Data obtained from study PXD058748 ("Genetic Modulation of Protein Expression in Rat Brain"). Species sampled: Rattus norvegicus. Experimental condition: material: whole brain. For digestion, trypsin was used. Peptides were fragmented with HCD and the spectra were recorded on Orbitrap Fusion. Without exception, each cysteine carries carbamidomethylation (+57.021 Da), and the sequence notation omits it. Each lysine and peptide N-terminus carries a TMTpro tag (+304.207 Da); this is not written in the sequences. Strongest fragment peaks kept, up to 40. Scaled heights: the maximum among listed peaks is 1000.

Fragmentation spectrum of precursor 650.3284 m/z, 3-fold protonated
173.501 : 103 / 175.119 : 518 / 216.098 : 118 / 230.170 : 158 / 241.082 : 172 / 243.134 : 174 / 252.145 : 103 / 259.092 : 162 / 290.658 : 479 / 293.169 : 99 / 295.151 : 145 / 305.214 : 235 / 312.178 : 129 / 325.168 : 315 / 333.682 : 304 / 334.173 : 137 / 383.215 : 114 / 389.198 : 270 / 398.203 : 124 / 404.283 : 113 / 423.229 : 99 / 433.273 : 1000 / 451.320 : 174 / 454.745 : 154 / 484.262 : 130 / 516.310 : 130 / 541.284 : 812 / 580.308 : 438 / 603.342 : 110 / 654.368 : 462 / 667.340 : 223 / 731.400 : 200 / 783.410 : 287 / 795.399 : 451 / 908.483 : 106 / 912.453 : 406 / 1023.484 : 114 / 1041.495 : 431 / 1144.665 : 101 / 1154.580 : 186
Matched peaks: b1 at 433.273; y5 at 541.284; y1 at 175.119; y6 at 654.368; b4 at 795.399; b2 at 580.308; y9 at 1041.495; y8 at 912.453; y7 at 783.410; whole tag at 305.214; b3 at 667.340; b4-CH4SO at 731.400; y10 at 1154.580; internal-LE at 243.134; internal-EE-H2O at 241.082; internal-EE at 259.092; y2-NH3 at 295.151; y4 at 484.262; b2-CH4SO at 516.310; y2 at 312.178; internal-SQ at 216.098; y3 at 383.215; y9-H2O at 1023.484; b3-CH4SO at 603.342; b5 at 908.483
Top candidate: QM(ox)SQLEEELGTAHR
Estimated confidence: firm
Modifications: oxidation on M2 | Chemical formula: C74[13C]7H134N22[15N]2O29S | Matched intensity: 73% | Bonds covered: 13 of 13 | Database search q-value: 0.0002 | Order not fixed by the main ion series: none